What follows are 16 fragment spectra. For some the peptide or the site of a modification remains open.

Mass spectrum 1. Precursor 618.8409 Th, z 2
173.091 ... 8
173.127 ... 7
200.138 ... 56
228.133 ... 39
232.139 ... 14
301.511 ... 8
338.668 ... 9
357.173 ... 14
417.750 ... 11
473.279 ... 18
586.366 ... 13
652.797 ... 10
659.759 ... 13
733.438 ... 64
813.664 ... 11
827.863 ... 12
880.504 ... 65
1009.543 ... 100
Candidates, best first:
1. NLEFFLAGIGR, high
PTMs: none
Molecular formula: C58H89N15O15
Calculated mass: 1235.6663 Da
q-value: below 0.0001
Organism: Homo sapiens
Residues the ladder does not order: N1-L2, A7-I9, G10-R11
Peak assignments: a2 = 200.138 | b2 = 228.133 | y2 = 232.139 | b3 = 357.173 | y5 = 473.279 | y6 = 586.366 | y7 = 733.438 | y8 = 880.504 | y9 = 1009.543

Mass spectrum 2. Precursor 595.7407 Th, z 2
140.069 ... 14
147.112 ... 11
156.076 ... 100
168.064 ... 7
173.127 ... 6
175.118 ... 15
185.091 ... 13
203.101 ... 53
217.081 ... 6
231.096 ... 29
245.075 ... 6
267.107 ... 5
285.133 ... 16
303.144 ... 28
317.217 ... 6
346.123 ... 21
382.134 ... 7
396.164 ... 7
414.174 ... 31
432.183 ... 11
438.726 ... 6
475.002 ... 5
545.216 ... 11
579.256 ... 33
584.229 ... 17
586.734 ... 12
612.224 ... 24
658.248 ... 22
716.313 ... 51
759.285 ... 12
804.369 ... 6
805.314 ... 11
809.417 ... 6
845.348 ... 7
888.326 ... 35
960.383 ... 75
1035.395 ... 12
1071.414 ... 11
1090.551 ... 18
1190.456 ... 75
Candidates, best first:
1. TEDEHFEFH, high
PTMs: none
Molecular formula: C53H67N13O19
Calculated mass: 1189.4676 Da
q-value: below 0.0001
Organism: Homo sapiens
Residues the ladder does not order: none
Peak assignments: y1 = 156.076 | a2 = 203.101 | int ED-CO = 217.081 | b2 = 231.096 | int ED = 245.075 | int EH = 267.107 | y2-H2O = 285.133 | y2 = 303.144 | b3 = 346.123 | int DEH = 382.134 | y3-H2O = 414.174 | y3 = 432.183 | y8 2+ = 545.216 | y4 = 579.256 | a5 = 584.229 | p-H2O 2+ = 586.734 | b5 = 612.224 | y5 = 716.313 | b6 = 759.285 | y6 = 845.348 | b7 = 888.326 | y7 = 960.383 | b8 = 1035.395 | y8-H2O = 1071.414

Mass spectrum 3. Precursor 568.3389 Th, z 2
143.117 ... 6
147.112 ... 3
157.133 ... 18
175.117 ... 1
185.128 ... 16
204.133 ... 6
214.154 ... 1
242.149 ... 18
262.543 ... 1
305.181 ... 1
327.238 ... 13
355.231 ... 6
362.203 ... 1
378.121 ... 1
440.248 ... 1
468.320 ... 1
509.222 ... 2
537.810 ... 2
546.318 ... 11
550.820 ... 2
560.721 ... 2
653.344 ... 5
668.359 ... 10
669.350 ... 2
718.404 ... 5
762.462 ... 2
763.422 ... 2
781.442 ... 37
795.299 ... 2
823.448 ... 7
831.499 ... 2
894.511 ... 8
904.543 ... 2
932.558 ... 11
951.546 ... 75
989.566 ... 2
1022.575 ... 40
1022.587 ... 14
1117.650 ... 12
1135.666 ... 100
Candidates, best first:
1. LAGILVELTGK with a sodium ion in place of a proton (+21.982 Da) (unlocalised), fairly high
Organism: Escherichia coli
Peak assignments: y1 = 147.112 | a2 = 157.133 | b2 = 185.128 | y2 = 204.133 | a3 = 214.154 | b3 = 242.149 | y3 = 305.181 | a4 = 327.238 | b4 = 355.231 | b5 = 468.320 | y6 = 668.359 | b7 = 718.404 | y7-H2O = 763.422 | y7 = 781.442 | b8 = 831.499 | y8 = 894.511 | a9 = 904.543 | b9 = 932.558 | y9 = 951.546 | b10 = 989.566 | y10 = 1022.587 | p = 1135.666

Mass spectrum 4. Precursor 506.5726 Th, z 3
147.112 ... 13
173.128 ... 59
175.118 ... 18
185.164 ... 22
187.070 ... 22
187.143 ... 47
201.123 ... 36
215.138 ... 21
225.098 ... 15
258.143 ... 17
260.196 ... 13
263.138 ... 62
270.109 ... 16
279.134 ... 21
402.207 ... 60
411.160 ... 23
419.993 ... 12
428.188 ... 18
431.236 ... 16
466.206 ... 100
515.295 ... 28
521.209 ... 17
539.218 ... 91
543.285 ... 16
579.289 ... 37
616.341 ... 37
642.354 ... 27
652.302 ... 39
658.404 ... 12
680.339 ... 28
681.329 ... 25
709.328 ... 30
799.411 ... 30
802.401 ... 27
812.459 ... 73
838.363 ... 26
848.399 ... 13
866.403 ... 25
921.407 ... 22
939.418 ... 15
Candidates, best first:
1. HSGEQLGETLGM[Oxidation]SR, high
PTMs: oxidation on M12
Molecular formula: C60H100N20O24S
Calculated mass: 1516.6940 Da
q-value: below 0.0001
Organism: Escherichia coli
Residues the ladder does not order: H1-S2, G3-E4, G11-S13
Peak assignments: y1 = 175.118 | int GE = 187.070 | int TL-CO = 187.143 | int TL = 215.138 | b2 = 225.098 | b5 2+ = 270.109 | y4-CH4SO = 402.207 | b4 = 411.160 | y4 = 466.206 | y5-CH4SO = 515.295 | b5-H2O = 521.209 | b5 = 539.218 | y5 = 579.289 | y6-CH4SO = 616.341 | b6 = 652.302 | y6 = 680.339 | a7 = 681.329 | b7 = 709.328 | y8-CH4SO = 802.401 | b8 = 838.363 | y8-H2O = 848.399 | y8 = 866.403 | b9-H2O = 921.407 | b9 = 939.418

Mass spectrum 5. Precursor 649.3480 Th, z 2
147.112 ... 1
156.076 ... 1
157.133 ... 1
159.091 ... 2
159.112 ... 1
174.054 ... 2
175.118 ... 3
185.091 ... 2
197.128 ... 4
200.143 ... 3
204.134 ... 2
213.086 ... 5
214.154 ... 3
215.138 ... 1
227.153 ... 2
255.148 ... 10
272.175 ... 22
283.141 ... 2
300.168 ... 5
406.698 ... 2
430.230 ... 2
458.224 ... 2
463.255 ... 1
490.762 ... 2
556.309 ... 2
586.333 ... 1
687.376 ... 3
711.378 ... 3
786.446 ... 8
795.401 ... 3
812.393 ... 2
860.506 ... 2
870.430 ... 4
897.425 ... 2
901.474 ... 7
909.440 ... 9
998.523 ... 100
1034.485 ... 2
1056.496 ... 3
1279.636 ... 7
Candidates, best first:
1. WLPDVTRPEGK, high
PTMs: none
Molecular formula: C59H92N16O17
Calculated mass: 1296.6826 Da
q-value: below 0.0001
Organism: Homo sapiens
Residues the ladder does not order: P8-E9
Peak assignments: y1 = 147.112 | immonium W = 159.091 | int PD-CO = 185.091 | y2 = 204.134 | int PD = 213.086 | a2 = 272.175 | b2 = 300.168 | y4 = 430.230 | y9-H2O 2+ = 490.762 | y10 2+ = 556.309 | y5 = 586.333 | y6 = 687.376 | y7 = 786.446 | y8 = 901.474 | y9 = 998.523

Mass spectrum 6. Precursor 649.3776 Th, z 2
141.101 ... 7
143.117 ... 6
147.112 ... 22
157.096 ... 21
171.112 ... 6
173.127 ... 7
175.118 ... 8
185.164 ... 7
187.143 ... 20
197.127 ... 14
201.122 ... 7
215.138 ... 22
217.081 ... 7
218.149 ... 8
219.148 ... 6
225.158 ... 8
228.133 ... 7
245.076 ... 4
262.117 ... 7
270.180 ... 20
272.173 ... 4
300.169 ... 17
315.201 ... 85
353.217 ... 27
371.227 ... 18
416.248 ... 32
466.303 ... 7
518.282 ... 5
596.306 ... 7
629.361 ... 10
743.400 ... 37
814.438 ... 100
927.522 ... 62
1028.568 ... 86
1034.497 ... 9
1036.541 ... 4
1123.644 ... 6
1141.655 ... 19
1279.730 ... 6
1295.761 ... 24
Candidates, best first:
1. GVLTLANNVTPAK, high
PTMs: none
Molecular formula: C57H100N16O18
Calculated mass: 1296.7402 Da
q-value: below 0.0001
Organism: Homo sapiens
Residues the ladder does not order: G1-V2, N8-V9
Peak assignments: y1 = 147.112 | b2 = 157.096 | int LT-CO = 187.143 | int LT-H2O = 197.127 | y2-NH3 = 201.122 | int LT = 215.138 | y2 = 218.149 | b3 = 270.180 | y3 = 315.201 | b4-H2O = 353.217 | b4 = 371.227 | y4 = 416.248 | b5-H2O = 466.303 | y6 = 629.361 | y7 = 743.400 | y8 = 814.438 | y9 = 927.522 | y10 = 1028.568 | y11-H2O = 1123.644 | y11 = 1141.655

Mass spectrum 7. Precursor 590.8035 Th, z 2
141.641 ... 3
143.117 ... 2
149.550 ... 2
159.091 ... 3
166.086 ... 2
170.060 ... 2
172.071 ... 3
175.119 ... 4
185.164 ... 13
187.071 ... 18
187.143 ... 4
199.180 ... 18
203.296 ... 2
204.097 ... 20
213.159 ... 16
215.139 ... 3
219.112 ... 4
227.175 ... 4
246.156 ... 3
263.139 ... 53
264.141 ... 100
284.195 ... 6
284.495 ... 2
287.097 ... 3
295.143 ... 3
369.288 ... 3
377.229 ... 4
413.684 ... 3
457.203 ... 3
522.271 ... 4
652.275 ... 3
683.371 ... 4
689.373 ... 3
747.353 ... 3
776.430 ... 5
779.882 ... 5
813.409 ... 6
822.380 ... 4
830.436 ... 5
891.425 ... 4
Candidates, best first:
1. IIGINGDFFAN, high
PTMs: none
Molecular formula: C55H81N13O16
Calculated mass: 1179.5924 Da
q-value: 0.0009
Organism: Homo sapiens
Residues the ladder does not order: I4-D7, A10-N11
Peak assignments: y2-NH3 = 187.071 | a2 = 199.180 | y2 = 204.097 | b2 = 227.175 | b3 = 284.195 | int NGD = 287.097 | y6-H2O = 652.275 | b7 = 683.371 | b8-NH3 = 813.409 | b8 = 830.436

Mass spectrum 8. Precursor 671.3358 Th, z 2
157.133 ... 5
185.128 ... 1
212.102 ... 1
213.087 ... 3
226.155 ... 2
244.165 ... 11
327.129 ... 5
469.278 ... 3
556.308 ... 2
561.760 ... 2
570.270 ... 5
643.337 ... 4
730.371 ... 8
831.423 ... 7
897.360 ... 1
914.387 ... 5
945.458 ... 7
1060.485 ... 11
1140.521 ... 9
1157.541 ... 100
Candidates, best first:
1. ALPN[Deamidated]NTSSSPQPK, fairly high
2. ALPNN[Deamidated]TSSSPQPK, very low
These differ only in where the modification sits.
PTMs: deamidation on N4
Molecular formula: C56H92N16O22
Calculated mass: 1340.6572 Da
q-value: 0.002
Organism: Homo sapiens
Residues the ladder does not order: A1-L2, P10-Q11, P12-K13
Peak assignments under the best match: a2 = 157.133 | b2 = 185.128 | int PN[Deamidated] = 213.087 | y2-H2O = 226.155 | y2 = 244.165 | int PN[Deamidated]N = 327.129 | y4 = 469.278 | y5 = 556.308 | y11-H2O 2+ = 570.270 | y6 = 643.337 | y7 = 730.371 | y8 = 831.423 | y9 = 945.458 | y10 = 1060.485 | y11-NH3 = 1140.521 | y11 = 1157.541

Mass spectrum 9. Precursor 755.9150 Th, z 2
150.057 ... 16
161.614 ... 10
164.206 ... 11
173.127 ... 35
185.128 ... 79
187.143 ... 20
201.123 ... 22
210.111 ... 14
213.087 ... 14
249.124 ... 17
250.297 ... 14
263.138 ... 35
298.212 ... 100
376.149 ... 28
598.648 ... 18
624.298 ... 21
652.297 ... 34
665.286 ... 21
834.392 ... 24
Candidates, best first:
1. ALLLPDYYLVTVM, medium
Peak assignments: y1 = 150.057 | b2 = 185.128 | y2 = 249.124 | b3 = 298.212 | int PDY = 376.149 | int PDYYL = 652.297

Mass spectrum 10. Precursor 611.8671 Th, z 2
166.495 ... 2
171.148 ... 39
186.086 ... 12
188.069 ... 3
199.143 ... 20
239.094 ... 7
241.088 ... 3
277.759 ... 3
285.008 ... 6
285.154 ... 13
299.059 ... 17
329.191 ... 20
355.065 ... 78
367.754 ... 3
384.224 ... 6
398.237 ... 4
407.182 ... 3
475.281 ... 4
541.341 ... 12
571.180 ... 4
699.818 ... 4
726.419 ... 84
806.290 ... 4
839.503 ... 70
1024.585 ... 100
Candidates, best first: unassigned

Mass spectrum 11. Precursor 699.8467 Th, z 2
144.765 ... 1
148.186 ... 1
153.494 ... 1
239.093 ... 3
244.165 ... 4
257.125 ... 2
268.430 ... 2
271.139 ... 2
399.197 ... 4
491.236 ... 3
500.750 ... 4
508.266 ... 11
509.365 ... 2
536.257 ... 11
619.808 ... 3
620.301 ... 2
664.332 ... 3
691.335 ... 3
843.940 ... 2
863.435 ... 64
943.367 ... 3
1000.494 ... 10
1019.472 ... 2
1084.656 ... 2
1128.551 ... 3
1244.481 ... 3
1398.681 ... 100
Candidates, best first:
1. AAQQHPQAAASYR, fairly high
PTMs: none
Molecular formula: C59H91N21O19
Calculated mass: 1397.6800 Da
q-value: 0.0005
Organism: Homo sapiens
Residues the ladder does not order: A2-Q3, P6-R13
Peak assignments: int QQ = 257.125 | b3 = 271.139 | b4 = 399.197 | int QQHP = 491.236 | y9 2+ = 500.750 | b5 = 536.257 | y11-H2O 2+ = 619.808 | y11-NH3 2+ = 620.301 | y12 2+ = 664.332 | p-NH3 2+ = 691.335 | y8 = 863.435 | y9 = 1000.494 | y10 = 1128.551 | p = 1398.681

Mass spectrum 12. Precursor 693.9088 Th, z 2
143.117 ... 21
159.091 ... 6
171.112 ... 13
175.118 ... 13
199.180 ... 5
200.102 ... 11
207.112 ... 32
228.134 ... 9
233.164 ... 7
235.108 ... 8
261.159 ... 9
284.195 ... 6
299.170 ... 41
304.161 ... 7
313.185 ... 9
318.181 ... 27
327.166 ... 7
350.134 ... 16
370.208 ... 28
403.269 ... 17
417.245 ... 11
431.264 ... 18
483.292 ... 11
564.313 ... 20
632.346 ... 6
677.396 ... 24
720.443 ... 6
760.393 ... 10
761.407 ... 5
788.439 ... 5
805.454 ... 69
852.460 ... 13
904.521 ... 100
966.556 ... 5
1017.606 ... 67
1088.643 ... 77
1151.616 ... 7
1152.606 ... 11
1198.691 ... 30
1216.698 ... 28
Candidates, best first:
1. AVQALVQLFLER, high
PTMs: none
Molecular formula: C64H107N17O17
Calculated mass: 1385.8031 Da
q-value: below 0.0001
Organism: Homo sapiens
Residues the ladder does not order: A1-V2
Peak assignments: a2 = 143.117 | b2 = 171.112 | y1 = 175.118 | int QA = 200.102 | int VQ = 228.134 | int LF-CO = 233.164 | int LF = 261.159 | int ALV = 284.195 | b3 = 299.170 | y2 = 304.161 | int QAL = 313.185 | b4 = 370.208 | y3 = 417.245 | b5 = 483.292 | y4 = 564.313 | y5 = 677.396 | y6 = 805.454 | y7 = 904.521 | y8 = 1017.606 | y9 = 1088.643 | y10-H2O = 1198.691 | y10 = 1216.698

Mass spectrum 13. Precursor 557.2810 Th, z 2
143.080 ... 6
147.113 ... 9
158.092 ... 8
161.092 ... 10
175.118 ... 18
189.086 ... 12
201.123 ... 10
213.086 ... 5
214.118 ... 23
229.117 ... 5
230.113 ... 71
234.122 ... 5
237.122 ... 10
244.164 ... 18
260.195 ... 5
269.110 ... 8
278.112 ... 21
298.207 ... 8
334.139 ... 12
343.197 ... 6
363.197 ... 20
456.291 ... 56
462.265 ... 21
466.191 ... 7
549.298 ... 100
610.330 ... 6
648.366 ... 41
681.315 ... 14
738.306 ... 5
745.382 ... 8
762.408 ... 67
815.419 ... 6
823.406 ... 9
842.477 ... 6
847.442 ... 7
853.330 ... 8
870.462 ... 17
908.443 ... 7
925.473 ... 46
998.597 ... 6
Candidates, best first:
1. STYNVSVSTR, high
PTMs: none
Molecular formula: C46H76N14O18
Calculated mass: 1112.5462 Da
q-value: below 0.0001
Organism: Homo sapiens
Residues the ladder does not order: S1-T2, S8-T9
Peak assignments: y1-NH3 = 158.092 | a2 = 161.092 | y1 = 175.118 | b2 = 189.086 | int NV = 214.118 | int YN = 278.112 | b3-H2O = 334.139 | y3 = 363.197 | y4 = 462.265 | b4 = 466.191 | y5 = 549.298 | y6 = 648.366 | y7-NH3 = 745.382 | y7 = 762.408 | y8-NH3 = 908.443 | y8 = 925.473

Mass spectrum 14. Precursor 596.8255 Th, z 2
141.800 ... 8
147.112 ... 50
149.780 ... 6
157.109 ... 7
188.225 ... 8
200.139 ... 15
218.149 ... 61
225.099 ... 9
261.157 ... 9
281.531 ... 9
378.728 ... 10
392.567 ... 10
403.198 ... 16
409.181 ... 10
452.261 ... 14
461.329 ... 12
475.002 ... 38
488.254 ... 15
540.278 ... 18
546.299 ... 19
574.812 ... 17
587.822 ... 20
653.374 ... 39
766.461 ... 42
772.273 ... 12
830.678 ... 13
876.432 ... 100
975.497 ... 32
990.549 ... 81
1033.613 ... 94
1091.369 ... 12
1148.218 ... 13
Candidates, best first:
1. TTSHLHQAVAK, high
PTMs: none
Molecular formula: C51H85N17O16
Calculated mass: 1191.6360 Da
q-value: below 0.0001
Organism: Homo sapiens
Residues the ladder does not order: H6-Q7
Peak assignments: y1 = 147.112 | y2-H2O = 200.139 | y2 = 218.149 | int SH = 225.099 | b7 2+ = 403.198 | b4-H2O = 409.181 | y8 2+ = 452.261 | b9 2+ = 488.254 | b5 = 540.278 | y10 2+ = 546.299 | p-H2O 2+ = 587.822 | y6 = 653.374 | y7 = 766.461 | b8 = 876.432 | b9 = 975.497 | y9 = 990.549

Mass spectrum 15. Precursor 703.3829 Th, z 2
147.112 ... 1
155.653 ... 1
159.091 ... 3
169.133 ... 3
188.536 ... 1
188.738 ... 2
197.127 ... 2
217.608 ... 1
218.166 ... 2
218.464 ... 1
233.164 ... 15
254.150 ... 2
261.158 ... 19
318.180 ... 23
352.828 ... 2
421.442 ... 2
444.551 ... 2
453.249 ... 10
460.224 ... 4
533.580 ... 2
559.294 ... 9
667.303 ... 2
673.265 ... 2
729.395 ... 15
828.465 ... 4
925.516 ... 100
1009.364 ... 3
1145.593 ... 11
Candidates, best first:
1. IFGYPVGIVGNNGV, fairly high
PTMs: none
Molecular formula: C66H100N16O18
Calculated mass: 1404.7402 Da
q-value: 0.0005
Organism: Homo sapiens
Residues the ladder does not order: I1-F2, G7-I8, G10-V14
Peak assignments: a2 = 233.164 | int PVG = 254.150 | b2 = 261.158 | b3 = 318.180 | y5 = 460.224 | y6 = 559.294 | y8 = 729.395 | y9 = 828.465 | y10 = 925.516 | y12 = 1145.593

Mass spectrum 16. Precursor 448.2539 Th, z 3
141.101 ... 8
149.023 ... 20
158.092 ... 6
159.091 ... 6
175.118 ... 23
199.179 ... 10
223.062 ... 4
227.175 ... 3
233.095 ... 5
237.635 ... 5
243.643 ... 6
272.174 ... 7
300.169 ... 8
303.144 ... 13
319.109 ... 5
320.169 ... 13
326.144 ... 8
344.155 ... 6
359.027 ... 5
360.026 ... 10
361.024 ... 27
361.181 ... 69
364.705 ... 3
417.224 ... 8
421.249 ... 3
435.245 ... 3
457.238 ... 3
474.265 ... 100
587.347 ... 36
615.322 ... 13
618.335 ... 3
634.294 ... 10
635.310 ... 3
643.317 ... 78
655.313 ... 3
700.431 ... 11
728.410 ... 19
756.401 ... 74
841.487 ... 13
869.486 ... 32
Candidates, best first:
1. YRPPELLLGER, high
PTMs: none
Molecular formula: C61H99N17O17
Calculated mass: 1341.7405 Da
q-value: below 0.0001
Organism: Homo sapiens
Residues the ladder does not order: Y1-R2, P4-E5, G9-E10
Peak assignments: y1-NH3 = 158.092 | y1 = 175.118 | int LL-CO = 199.179 | int LL = 227.175 | y4 2+ = 237.635 | b2-NH3 = 303.144 | b2 = 320.169 | y3-NH3 = 344.155 | y3 = 361.181 | b3 = 417.224 | b7 2+ = 435.245 | y4-NH3 = 457.238 | y4 = 474.265 | y5 = 587.347 | a5 = 615.322 | b5 = 643.317 | y6 = 700.431 | a6 = 728.410 | b6 = 756.401 | a7 = 841.487 | b7 = 869.486

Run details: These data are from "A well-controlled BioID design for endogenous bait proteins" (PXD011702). The material is from Homo sapiens. HCT116 cells, doxorubicin 1 µM and biotin 50 µM for 24 h, RIPA lysis, streptavidin bead enrichment of biotinylated proteins, on-bead trypsin digestion, label-free LC-MS/MS on Q Exactive (HCD). Peptides were generated by digestion with trypsin. Data were collected on Q Exactive. Fragment m/z values are singly charged equivalents where a charge could be assigned, and as recorded otherwise.